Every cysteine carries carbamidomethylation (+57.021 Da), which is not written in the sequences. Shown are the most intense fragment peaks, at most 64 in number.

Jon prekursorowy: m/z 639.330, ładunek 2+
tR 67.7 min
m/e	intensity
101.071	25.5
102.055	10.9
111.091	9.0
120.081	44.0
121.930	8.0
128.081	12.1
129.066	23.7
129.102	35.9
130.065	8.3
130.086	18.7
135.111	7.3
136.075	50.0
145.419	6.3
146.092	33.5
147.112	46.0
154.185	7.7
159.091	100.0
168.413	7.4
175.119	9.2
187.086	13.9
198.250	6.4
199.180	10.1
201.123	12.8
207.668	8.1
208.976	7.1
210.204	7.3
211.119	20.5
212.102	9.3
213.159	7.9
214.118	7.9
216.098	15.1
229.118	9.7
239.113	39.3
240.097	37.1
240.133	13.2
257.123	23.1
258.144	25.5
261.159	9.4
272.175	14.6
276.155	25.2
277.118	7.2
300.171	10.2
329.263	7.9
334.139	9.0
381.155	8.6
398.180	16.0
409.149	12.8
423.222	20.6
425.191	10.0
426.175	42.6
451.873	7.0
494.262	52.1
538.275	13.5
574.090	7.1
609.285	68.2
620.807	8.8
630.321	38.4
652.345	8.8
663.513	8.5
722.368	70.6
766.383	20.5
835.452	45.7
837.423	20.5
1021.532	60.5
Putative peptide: QQWLIDAFEK
Certainty: secure, 99%
PTMs: none
Calculated monoisotopic mass: 1276.6452 Da
Matched intensity: 71%
Protein: Phosphoinositide phospholipase C (LOC116307970, A0A6P8JC04)
Residues: 143-152
Neutral mass: 1276.645 Da
Order not shown by the fragments: none
Annotation: 147.112 (y1); 276.155 (y2); 423.222 (y3); 494.262 (y4); 609.285 (y5); 722.368 (y6); 835.452 (y7); 1021.532 (y8); 257.123 (b2); 129.102 (y1-H2O); 130.086 (y1-NH3); 258.144 (y2-H2O); 239.113 (b2-H2O); 240.097 (b2-NH3); 425.191 (b3-H2O); 426.175 (b3-NH3); 538.275 (b4-H2O); 652.345 (b5-NH3); 766.383 (b6-H2O); 837.423 (b7-H2O); 101.071 (a1); 630.321 (precursor-H2O(2+)); 201.123 (int. ID-CO); 229.118 (int. ID); 272.175 (int. WL-CO); 277.118 (int. FE); 300.171 (int. WL); 334.139 (int. DAF); 102.055 (imm. E); 120.081 (imm. F); 159.091 (imm. W)

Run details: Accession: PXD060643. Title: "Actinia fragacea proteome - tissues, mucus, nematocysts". The sample was taken from Actinia fragacea. Recorded for this sample: material: nematocysts; extract: SDT buffer protein extract, trypsin digest. The digesting enzyme was trypsin. Run on Q Exactive HF.